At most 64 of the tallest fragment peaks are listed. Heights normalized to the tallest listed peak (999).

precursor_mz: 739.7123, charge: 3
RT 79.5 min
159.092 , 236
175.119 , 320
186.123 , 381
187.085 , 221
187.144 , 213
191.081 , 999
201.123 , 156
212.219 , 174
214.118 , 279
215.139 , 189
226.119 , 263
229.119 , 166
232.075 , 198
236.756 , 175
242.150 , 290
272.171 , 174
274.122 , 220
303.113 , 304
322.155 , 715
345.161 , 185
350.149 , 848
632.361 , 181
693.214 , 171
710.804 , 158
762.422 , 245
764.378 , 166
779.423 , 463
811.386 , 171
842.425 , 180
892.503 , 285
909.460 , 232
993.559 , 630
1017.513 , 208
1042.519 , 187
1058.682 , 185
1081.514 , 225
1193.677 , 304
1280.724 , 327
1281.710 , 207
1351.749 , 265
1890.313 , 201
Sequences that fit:
#1 YWLC(+57.02)AATASSITIFDLEKK: 0.99
Mods: carbamidomethylation on C4
Formula: C102H157N23O30S
Monoisotopic mass: 2216.1187 Da
Share of listed intensity explained: 43%
Cleavages seen: 9 of 18
Source protein: Uncharacterized protein (ASPBRDRAFT_39823, A0A1L9USF9)
Position in protein: 246-264
Residues the ladder does not order: Y1-W2, L3-A5, A6-T7, S10-I11, D15-K19
Fragment annotation: 632.361: y5; 779.423: y6; 892.503: y7; 993.559: y8; 1193.677: y10; 1280.724: y11; 1351.749: y12; 762.422: y14^2+; 350.149: b2; 322.155: a2; 303.113: C(+57.02)AA internal; 345.161: LC(+57.02)A internal; 159.092: imm W

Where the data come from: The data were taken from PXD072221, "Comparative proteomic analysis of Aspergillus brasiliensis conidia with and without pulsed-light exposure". Derived from Aspergillus brasiliensis CBS 101740. Proteins briefly migrated in SDS-PAGE, excised as a single band, cysteines alkylated, trypsin digested; label-free LC-MS/MS on a Q Exactive HF. Sample conditions: strain: CBS 101740; material: conidia; treatment: untreated control; dose: 0 J/cm2. Enzyme used for proteolysis: trypsin. Source instrument: Q Exactive HF.